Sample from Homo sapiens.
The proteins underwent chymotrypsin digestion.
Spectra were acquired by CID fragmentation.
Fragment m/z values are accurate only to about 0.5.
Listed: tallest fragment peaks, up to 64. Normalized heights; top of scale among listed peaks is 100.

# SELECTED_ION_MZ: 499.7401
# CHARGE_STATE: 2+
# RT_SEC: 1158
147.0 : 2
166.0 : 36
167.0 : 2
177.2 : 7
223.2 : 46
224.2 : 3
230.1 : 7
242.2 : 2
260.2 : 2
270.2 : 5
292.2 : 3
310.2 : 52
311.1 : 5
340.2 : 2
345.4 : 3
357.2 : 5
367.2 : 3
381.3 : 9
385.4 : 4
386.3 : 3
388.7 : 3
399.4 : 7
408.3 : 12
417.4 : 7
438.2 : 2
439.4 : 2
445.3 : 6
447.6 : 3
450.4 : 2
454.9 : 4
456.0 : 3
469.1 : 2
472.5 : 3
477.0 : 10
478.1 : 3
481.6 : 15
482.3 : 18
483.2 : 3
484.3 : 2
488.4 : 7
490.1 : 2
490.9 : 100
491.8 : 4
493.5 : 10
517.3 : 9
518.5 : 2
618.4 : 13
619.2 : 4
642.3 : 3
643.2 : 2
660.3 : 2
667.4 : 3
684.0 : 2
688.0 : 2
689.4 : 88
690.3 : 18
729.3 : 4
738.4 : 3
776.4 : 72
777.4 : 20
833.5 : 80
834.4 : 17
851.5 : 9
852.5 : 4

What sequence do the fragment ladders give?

Charge 2+ and m/z 499.7401 put the neutral mass of the precursor at 997.466 Da.

Reading from the C-terminal end, the y series starts at water plus a proton (19.018):
y1 166.0: +147.0 = F
y2 223.2: +57.2 = G
y3 310.2: +87.0 = S
y4 381.3: +71.1 = A
y5 482.3: +101.0 = T
y6 642.3: +160.0 = C(+57.02)
y7 729.3: +87.0 = S
Spacing between the final y ion and MH+: 269.2 = possibly L/I + R (order not shown)

b fragments, read from the N-terminus, starting with one proton (1.007):
b2 270.2: +269.2 = possibly L/I + R (order not shown)
b3 357.2: +87.0 = S
b4 517.3: +160.1 = C(+57.02)
b5 618.4: +101.1 = T
b6 689.4: +71.0 = A
b7 776.4: +87.0 = S
b8 833.5: +57.1 = G
Taking water and the last b ion from MH+ leaves 147.0 = F

That gives [269.2]SC(cam)TASGF; these steps do not settle the rest.

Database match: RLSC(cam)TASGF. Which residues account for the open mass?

RL weighs 269.185, for the gap of 269.2.
The whole peptide comes to 997.465 Da, against 997.466 measured.

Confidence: 99%
Identified fragments:
y1	166.0
y2	223.2
a2	242.2
b2	270.2
y3-H2O	292.2
y3	310.2
b3-NH3	340.2
b3	357.2
y4	381.3
b8-H2O(2+)	408.3
y5	482.3
y5 M+1	483.2
precursor-H2O(2+)	490.9
b4	517.3
b4 M+1	518.5
b5	618.4
b5 M+1	619.2
y6	642.3
b6	689.4
b6 M+1	690.3
y7	729.3
b7	776.4
b7 M+1	777.4
b8	833.5
b8 M+1	834.4